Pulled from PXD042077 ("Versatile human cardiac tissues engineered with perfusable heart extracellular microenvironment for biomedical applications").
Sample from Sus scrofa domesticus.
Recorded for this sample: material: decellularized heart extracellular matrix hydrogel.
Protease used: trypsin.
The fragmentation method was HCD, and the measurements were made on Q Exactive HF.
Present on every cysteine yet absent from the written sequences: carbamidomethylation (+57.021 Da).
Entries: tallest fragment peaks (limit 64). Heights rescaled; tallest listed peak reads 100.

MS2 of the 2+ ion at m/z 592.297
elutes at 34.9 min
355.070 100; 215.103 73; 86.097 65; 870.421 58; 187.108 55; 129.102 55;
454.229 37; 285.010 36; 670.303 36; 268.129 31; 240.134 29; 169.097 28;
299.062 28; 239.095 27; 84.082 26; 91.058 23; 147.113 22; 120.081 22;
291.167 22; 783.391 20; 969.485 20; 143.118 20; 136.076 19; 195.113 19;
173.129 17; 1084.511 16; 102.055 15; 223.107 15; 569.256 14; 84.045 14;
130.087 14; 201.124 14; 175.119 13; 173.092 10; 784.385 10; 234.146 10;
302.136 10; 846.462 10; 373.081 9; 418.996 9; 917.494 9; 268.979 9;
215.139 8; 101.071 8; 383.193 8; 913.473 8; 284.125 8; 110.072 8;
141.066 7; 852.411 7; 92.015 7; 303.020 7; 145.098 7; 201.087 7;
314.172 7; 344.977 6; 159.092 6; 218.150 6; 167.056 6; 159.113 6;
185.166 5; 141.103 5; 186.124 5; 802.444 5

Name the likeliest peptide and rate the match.
VDVSLTDYGSK
Match probability: 0.99

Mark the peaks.
b(2) 215.103
immonium L/I 86.097
y(8) 870.421
a(2) 187.108
y(1)-H2O 129.102
y(4) 454.229
y(6) 670.303
immonium K-NH3 84.082
y(1) 147.113
y(3) 291.167
y(7) 783.391
y(9) 969.485
immonium Y 136.076
int SL-CO 173.129
y(10) 1084.511
y(5) 569.256
y(1)-NH3 130.087
int SL 201.124
y(2) 234.146
int DVS 302.136
int LT 215.139
b(4)-H2O 383.193
int DVS-H2O 284.125
y(8)-H2O 852.411
b(3) 314.172

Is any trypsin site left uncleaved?
The peptide contains none.

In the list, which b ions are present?
b2 and b3.

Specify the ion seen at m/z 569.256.
For m/z 569.256, the assignment is y(5): the last 5 residues (DYGSK), charge 1+.